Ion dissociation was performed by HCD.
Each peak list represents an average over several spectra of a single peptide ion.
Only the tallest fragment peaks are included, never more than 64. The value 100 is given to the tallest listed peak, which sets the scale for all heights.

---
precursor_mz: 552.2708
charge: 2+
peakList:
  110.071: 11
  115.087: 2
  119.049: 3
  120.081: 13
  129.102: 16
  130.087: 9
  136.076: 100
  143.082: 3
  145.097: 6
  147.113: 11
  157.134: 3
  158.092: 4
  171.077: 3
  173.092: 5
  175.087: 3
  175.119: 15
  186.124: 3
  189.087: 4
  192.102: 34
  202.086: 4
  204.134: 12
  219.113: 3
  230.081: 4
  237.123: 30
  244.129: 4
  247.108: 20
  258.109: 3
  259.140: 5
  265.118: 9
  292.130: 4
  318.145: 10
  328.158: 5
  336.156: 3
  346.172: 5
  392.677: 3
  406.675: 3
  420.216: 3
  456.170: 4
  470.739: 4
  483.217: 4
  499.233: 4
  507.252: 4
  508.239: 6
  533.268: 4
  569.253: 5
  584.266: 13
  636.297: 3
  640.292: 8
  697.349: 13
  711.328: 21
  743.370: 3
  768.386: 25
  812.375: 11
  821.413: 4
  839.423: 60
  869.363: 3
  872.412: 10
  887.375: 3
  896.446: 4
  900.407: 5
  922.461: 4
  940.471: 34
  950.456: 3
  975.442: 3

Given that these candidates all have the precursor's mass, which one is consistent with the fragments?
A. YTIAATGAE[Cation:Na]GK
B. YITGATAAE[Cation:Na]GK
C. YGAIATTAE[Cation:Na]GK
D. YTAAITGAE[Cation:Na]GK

D - YTAAITGAE[Cation:Na]GK. Matches (b and y ions) = 11 for A, 5 for B, 6 for C and 13 for D.

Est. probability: 99%
Annotated peaks: 147.113 y1, 204.134 y2, 483.217 y5, 584.266 y6, 697.349 y7, 768.386 y8, 839.423 y9, 420.216 y9(2+), 940.471 y10, 470.739 y10(2+), 265.118 b2, 336.156 b3, 900.407 b9, 129.102 y1-H2O, 130.087 y1-NH3, 186.124 y2-H2O, 821.413 y9-H2O, 922.461 y10-H2O, 247.108 b2-H2O, 318.145 b3-H2O, 237.123 a2, 872.412 a9, 115.087 internal-AA-CO, 143.082 internal-AA, 145.097 internal-TA-CO, 173.092 internal-TA, 244.129 internal-TAA, 136.076 immonium Y